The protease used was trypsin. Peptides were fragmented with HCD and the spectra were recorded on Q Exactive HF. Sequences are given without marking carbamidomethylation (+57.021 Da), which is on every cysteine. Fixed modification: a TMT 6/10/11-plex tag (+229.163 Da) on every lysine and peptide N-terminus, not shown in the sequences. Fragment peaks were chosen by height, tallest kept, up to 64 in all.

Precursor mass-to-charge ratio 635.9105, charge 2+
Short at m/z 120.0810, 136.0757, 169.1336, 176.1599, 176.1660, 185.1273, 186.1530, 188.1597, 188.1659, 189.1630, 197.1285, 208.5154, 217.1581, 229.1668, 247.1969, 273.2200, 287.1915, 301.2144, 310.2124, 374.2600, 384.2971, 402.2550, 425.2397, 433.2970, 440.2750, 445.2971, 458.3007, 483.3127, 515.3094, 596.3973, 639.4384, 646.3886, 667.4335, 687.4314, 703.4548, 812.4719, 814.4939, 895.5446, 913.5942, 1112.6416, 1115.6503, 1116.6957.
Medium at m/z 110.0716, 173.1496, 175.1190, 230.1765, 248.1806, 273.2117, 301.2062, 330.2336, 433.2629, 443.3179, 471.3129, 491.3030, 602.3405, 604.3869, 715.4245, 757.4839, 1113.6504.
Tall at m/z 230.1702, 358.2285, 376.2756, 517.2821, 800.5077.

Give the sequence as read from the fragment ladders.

The precursor's neutral mass is 1269.806 Da, given m/z 635.9105 and charge 2+.

y ions: C-terminus first, starting mass water plus a proton (19.018):
y1 376.2756: +357.2578 = K(+229.16)
y2 491.3030: +115.0274 = D
y3 604.3869: +113.0839 = L/I
y4 703.4548: +99.0679 = V
y5 800.5077: +97.0529 = P
y6 913.5942: +113.0865 = L/I
Last y ion to MH+: 357.22 = Q with the terminal +229.16

b ladder as read from the N-terminus, with a proton (1.007) as the base:
b1 358.2285: +357.2212 = Q with the terminal +229.16
b2 471.3129: +113.0844 = L/I
b4 667.4335: +196.1206 = a gap that could be P + V
b6 895.5446: +228.1111 = a gap that could be D + L/I, or E + V, or M + P
Taking water and the last b ion from MH+ leaves 357.26 = K(+229.16)

The matched peptide is QLPVLDK, calculated mass 1269.806 Da. These steps cannot tell L from I.

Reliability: high, 99%
Fragment assignments:
230.1702 → whole tag
310.2124 → internal LPV
330.2336 → a1
358.2285 → b1
376.2756 → y1
425.2397 → internal PVLD
443.3179 → a2
471.3129 → b2
491.3030 → y2
604.3869 → y3
639.4384 → a4
667.4335 → b4
703.4548 → y4
800.5077 → y5
895.5446 → b6
913.5942 → y6